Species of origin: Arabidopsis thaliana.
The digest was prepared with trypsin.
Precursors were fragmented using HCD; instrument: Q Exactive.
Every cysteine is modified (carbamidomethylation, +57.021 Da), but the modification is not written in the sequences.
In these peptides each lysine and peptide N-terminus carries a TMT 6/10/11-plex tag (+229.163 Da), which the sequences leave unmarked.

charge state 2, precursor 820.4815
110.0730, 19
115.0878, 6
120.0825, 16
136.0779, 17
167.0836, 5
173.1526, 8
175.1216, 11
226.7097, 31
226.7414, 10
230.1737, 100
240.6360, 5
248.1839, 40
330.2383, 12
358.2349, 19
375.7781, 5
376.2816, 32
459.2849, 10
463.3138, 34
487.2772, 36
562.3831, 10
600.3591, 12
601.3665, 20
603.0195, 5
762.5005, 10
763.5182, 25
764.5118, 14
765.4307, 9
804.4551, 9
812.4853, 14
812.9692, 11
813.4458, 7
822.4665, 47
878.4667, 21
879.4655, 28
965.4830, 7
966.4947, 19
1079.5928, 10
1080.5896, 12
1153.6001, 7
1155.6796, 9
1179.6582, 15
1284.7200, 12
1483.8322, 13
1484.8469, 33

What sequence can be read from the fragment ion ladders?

Charge 2+ and m/z 820.4815 put the neutral mass of the precursor at 1638.948 Da.

y series, read from the C-terminus, starting from water plus a proton (19.018):
y1 376.2816: +357.2638 = K(+229.16)
y2 463.3138: +87.0322 = S
y3 562.3831: +99.0693 = V
y5 762.5005: +200.1174 = a gap that fits L/I + S, or T + V (order open)
MH+ minus the last y ion: 877.46 = a gap (residues unknown)

Beginning at a proton (1.007), read the b ions from the N-terminus:
b1 358.2349: +357.2276 = Q with the terminal +229.16
b2 487.2772: +129.0423 = E
b3 600.3591: +113.0819 = L/I
b5 878.4667: +278.1076 = a gap that fits D + Y, or F + M (order open)
b6 965.4830: +87.0163 = S

b 965.4830 plus y 562.3831 differs from the neutral mass plus two protons by 113.10 = L/I

These steps get as far as QEL(278.1076 Da)SLVSK, leaving the gaps open. I and L are not distinguished.

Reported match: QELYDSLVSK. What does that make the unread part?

YD accounts for the 278.1076 gap (calc. 278.090).
Whole peptide: calculated 1638.923 Da, measured 1638.948.

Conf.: firm, 99%
Fragment assignments:
- 376.2816: y1
- 463.3138: y2
- 562.3831: y3
- 762.5005: y5
- 358.2349: b1
- 487.2772: b2
- 600.3591: b3
- 878.4667: b5
- 965.4830: b6
- 330.2383: a1
- 459.2849: a2
- 136.0779: imm(Y)
- 230.1737: cleaved tag